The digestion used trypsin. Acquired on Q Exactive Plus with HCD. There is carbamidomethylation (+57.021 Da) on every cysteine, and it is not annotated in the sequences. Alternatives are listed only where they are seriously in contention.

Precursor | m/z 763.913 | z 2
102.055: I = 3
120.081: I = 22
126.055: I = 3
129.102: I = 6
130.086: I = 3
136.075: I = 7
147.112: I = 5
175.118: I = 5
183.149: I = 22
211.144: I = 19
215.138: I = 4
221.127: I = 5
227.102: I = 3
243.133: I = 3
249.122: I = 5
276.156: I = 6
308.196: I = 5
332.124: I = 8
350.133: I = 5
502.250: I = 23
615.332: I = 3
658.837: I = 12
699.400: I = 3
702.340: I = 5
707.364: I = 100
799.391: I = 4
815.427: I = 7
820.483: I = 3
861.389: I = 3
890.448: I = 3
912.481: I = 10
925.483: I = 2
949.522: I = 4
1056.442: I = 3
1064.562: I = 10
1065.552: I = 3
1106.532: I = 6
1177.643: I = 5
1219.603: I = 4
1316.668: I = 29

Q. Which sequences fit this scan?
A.
* IPPLSEFQIPEEK - 0.99

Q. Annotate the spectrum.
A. immonium E = 102.055 | immonium F = 120.081 | y1-H2O = 129.102 | y1-NH3 = 130.086 | y1 = 147.112 | a2 = 183.149 | b2 = 211.144 | int(PE) = 227.102 | y2 = 276.156 | b3 = 308.196 | y4 = 502.250 | y5 = 615.332 | y11 2+ = 658.837 | int(PLSEFQ) = 702.340 | y12 2+ = 707.364 | b8 = 912.481 | y9 = 1106.532 | y11 = 1316.668

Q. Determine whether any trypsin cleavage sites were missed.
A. It has none.

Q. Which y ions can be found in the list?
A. y1, y2, y4, y5, y9, y11 and y12.

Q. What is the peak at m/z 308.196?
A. The signal at m/z 308.196 is annotated b3: the first 3 residues (IPP), charge 1+.

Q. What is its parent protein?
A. Reticulon-like protein (AXG93_2727s1290, A0A176VCV6), residues 451 to 463.